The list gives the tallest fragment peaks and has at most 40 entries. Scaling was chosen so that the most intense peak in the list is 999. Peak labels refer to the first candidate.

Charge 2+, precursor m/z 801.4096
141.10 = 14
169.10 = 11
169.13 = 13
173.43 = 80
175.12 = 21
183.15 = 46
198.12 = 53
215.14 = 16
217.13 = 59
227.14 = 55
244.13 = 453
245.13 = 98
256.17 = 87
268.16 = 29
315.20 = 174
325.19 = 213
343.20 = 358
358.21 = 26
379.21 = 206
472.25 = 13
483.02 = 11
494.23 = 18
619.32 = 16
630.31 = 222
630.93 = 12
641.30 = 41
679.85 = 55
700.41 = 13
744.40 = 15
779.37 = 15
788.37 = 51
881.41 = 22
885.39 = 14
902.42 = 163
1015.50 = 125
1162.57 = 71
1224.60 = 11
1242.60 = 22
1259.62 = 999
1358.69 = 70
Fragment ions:
1259.62,y(10)
244.13,b(2)
343.20,b(3)
630.31,y(10)++
325.19,b(3)-H2O
379.21,y(3)
315.20,a(3)
902.42,y(7)
1015.50,y(8)
245.13,int. PF
1162.57,y(9)
1358.69,y(11)
217.13,int. PF-CO
679.85,y(11)++
788.37,y(6)
641.30,y(5)
358.21,int. PFI
1242.60,y(10)-NH3
175.12,y(1)
494.23,y(4)
619.32,int. PFINF
885.39,y(7)-NH3
472.25,b(8)-H2O++
700.41,b(6)
Possible sequences:
- GK(cm)VPFINFFDGFR (prob. 75%)
Observed mass: 1600.805 Da

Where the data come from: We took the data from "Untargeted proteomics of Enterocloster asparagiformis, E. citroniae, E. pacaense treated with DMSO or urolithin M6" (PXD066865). Experimental condition: material: cell lysate; treatment: vehicle (DMSO); time: 4 h. Digestion of the proteins employed trypsin. Instrument for these spectra: Orbitrap Fusion.